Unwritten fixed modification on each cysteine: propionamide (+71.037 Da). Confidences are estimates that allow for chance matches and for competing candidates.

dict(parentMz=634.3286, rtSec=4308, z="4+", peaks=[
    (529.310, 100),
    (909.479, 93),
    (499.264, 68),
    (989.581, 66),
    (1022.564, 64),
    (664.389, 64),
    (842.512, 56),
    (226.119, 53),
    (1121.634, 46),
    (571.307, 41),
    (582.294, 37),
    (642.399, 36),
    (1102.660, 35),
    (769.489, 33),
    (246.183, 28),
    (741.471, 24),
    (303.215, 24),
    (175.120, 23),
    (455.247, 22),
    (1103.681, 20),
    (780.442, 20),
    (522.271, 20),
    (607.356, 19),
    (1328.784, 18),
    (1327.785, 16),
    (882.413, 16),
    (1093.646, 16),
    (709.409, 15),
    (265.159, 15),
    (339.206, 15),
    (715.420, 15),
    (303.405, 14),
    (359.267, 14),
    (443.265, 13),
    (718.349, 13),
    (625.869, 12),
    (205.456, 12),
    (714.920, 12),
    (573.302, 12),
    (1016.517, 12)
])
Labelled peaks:
| m/z | ion |
|---|---|
| 175.120 | y1 +R |
| 303.215 | y2 +K |
| 529.310 | y4 +PE |
| 265.159 | y4++ |
| 642.399 | y5 +L |
| 741.471 | y6 +V |
| 842.512 | y7 +T |
| 989.581 | y8 +F |
| 1102.660 | y9 +L |
| 1327.785 | y11 +PQ |
| 664.389 | y11++ |
| 443.265 | y11+++ |
| 714.920 | y12++ +T |
| 571.307 | b5 |
| 718.349 | b6 +M[Oxidation] |
| 607.356 | y10-NH3++ |
| 226.119 | internal PQ |
| 339.206 | internal PQL |
| 715.420 | y12++ M+1 |
| 1328.784 | y11 M+1 |
Candidate sequences:
1. KIEEAM[Oxidation]DGSETPQLFTVLPEKR, 0.99
Chemical formula: C110H180N28O38S | Theoretical neutral mass: 2533.2734 Da | Matched intensity: 53% | Backbone bonds with an ion: 12 of 21 | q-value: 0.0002 | Neutral mass: 2533.285 Da

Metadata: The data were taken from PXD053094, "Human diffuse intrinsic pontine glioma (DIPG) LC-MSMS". This one is from Homo sapiens. Recorded for this sample: material: anti-Flag immunoprecipitate from whole-cell lysate; extract: Flag affinity pull-down, SDS-PAGE gel bands. The sample was digested using trypsin. Measured on Q Exactive HF (HCD).